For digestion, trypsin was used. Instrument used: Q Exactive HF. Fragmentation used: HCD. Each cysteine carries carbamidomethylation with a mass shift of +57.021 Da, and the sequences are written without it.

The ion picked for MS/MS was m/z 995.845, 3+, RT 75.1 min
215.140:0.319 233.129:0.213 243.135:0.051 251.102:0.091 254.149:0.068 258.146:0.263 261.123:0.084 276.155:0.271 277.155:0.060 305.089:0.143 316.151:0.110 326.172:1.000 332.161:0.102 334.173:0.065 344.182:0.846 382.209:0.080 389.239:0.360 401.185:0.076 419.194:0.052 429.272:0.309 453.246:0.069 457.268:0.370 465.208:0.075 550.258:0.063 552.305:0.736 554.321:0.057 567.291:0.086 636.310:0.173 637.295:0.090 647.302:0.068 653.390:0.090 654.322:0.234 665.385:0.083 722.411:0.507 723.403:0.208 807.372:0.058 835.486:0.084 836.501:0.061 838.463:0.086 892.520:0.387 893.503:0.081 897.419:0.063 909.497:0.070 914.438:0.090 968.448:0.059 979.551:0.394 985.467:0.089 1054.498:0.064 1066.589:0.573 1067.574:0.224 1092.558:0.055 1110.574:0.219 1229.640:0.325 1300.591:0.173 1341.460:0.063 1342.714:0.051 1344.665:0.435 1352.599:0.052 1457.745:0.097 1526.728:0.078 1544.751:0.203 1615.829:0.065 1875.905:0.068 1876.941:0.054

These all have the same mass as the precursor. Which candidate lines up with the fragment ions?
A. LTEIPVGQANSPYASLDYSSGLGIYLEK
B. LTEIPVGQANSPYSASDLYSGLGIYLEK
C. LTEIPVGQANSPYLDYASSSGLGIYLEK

Result: A, LTEIPVGQANSPYASLDYSSGLGIYLEK. The counts of b and y ions that match are 22 for A, 19 for B and 19 for C.

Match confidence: very high, 99%
Peak assignments: 215.14 [b2]; 233.13 [int. PY-CO]; 243.14 [int. EI]; 251.10 [int. YS]; 254.15 [int. PVG]; 258.15 [y2-H2O]; 261.12 [int. PY]; 276.16 [y2]; 277.16 [int. IY]; 316.15 [int. SLD]; 326.17 [b3-H2O]; 332.16 [int. PYA]; 344.18 [b3]; 382.21 [int. PVGQ]; 389.24 [y3]; 419.19 [int. SPYA]; 429.27 [a4]; 453.25 [int. PVGQA]; 457.27 [b4]; 552.31 [y4]; 554.32 [b5]; 567.29 [int. PVGQAN]; 647.30 [int. PYASLD]; 653.39 [b6]; 665.39 [y5]; 722.41 [y6]; 835.49 [y7]; 838.46 [b8]; 892.52 [y8]; 909.50 [b9]; 979.55 [y9]; 1066.59 [y10]; 1092.56 [b11-H2O]; 1110.57 [b11]; 1229.64 [y11]; 1344.67 [y12]; 1457.75 [y13]; 1615.83 [y15]; 1875.91 [y17]